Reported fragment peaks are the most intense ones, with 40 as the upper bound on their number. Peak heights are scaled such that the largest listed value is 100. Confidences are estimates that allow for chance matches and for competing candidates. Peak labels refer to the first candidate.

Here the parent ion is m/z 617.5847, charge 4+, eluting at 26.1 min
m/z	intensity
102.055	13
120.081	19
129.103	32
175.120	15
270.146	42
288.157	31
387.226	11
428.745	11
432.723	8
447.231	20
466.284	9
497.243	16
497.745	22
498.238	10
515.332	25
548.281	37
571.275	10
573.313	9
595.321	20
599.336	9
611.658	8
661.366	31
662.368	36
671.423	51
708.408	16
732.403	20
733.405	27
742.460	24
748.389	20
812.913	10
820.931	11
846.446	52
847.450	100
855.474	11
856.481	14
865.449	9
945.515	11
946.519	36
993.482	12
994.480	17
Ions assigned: 102.055 (Imm-E); 175.120 (y1); 515.332 (y4); 671.423 (y6); 742.460 (y7); 748.389 (b14^2); 812.913 (b15^2)
Candidate peptides:
  VAKVLDDIKPADDDETAGVNIIR, fairly confident
PTMs: none
Chemical formula: C106H179N29O38
Calculated mass: 2466.2966 Da
Precursor mass error: +5.3 ppm
Intensity explained: 18%
Bond coverage: 6 of 22
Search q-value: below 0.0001
Protein: Chaperonin GroEL (groEL, Q72AL6)
Organism: Nitratidesulfovibrio vulgaris
Measured neutral mass: 2466.310 Da
Probably mixed in: SSLVNALTGTNR (2+), giving 288.157 (b3); 387.226 (b4); 447.231 (y4); 548.281 (y5); 661.366 (y6); 732.403 (y7); 846.446 (y8); 945.515 (y9)

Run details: The study's record names Nitratidesulfovibrio vulgaris str. Hildenborough and Methanococcus maripaludis S2. Conditions of this sample: material: whole cells; medium: CCMA medium, anaerobic, 37 °C; time: stationary phase. Digest: trypsin. Spectra from Orbitrap Exploris 480, fragmentation method HCD.